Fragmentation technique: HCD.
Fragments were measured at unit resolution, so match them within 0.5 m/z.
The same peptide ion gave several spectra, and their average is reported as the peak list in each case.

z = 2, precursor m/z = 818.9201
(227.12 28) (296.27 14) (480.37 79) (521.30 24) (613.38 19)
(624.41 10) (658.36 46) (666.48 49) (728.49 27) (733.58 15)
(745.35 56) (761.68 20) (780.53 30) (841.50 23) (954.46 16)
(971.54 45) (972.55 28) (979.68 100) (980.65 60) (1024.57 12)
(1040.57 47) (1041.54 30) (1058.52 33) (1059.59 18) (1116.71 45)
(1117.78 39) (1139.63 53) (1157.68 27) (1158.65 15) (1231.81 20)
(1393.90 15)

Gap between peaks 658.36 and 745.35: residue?
Gap 86.99: serine (S), residue mass 87.03.

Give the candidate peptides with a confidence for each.
DQYNHSILSVIGYK [0.99]

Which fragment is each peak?
227.12 b2-NH3, 480.37 y4, 521.30 b4, 658.36 b5, 666.48 y6, 728.49 b6-NH3, 745.35 b6, 761.68 y13++, 841.50 b7-NH3, 954.46 b8-NH3, 971.54 b8, 972.55 b8 iso1, 979.68 y9, 980.65 y9 iso1, 1040.57 b9-H2O, 1058.52 b9, 1059.59 b9 iso1, 1116.71 y10, 1117.78 y10 iso1, 1139.63 b10-H2O, 1157.68 b10, 1158.65 b10 iso1, 1393.90 y12

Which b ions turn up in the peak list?
b4, b5, b6, b8, b9 and b10.